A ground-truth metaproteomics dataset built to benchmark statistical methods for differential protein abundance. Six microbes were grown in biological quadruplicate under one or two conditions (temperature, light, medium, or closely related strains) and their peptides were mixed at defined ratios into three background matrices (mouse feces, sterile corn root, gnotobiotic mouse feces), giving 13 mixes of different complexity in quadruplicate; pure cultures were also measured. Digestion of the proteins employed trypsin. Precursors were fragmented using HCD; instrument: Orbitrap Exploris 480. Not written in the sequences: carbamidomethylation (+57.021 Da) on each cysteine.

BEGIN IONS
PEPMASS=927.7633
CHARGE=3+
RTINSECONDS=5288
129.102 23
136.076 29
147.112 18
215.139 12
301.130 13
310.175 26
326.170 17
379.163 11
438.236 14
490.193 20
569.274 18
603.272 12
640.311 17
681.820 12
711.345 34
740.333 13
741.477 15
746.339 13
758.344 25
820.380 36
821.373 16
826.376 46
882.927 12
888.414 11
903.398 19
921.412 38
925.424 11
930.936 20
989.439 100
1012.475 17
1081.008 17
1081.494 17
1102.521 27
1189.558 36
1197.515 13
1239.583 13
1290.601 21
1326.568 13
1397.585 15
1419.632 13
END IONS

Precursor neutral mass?
Computed: 2780.268 Da. Method: (m/z − 1.00728) × 3.

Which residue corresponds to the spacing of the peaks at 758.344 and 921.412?
Gap 163.068: tyrosine (Y), residue mass 163.063.

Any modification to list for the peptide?
No modification to report.

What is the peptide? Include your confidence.
EGGYTIHYPSKEETSIYDAAMQYK
Conf.: firm

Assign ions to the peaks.
m/z 129.102: y1-H2O
m/z 136.076: immonium Y
m/z 147.112: y1
m/z 215.139: TI internal
m/z 301.130: HY internal
m/z 310.175: y2
m/z 379.163: GGYT internal
m/z 438.236: y3
m/z 490.193: b5-H2O
m/z 569.274: y4
m/z 603.272: b6-H2O
m/z 640.311: y5
m/z 681.820: b12 2+
m/z 711.345: y6
m/z 740.333: b7-H2O
m/z 746.339: b13 2+
m/z 758.344: b7
m/z 826.376: y7
m/z 888.414: b16-NH3 2+
m/z 903.398: b8-H2O
m/z 921.412: b8
m/z 930.936: y16 2+
m/z 989.439: y8
m/z 1012.475: y17 2+
m/z 1102.521: y9
m/z 1189.558: y10
m/z 1290.601: y11
m/z 1419.632: y12

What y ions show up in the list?
y1, y2, y3, y4, y5, y6, y7, y8, y9, y10, y11, y12, y16 and y17.

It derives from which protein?
Aconitate hydratase (acnA, Q1MAL8, Rhizobium johnstonii), residues 740 to 763 (not unique: other genes encoding it, 9).

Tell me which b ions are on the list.
b7, b8, b12 and b13.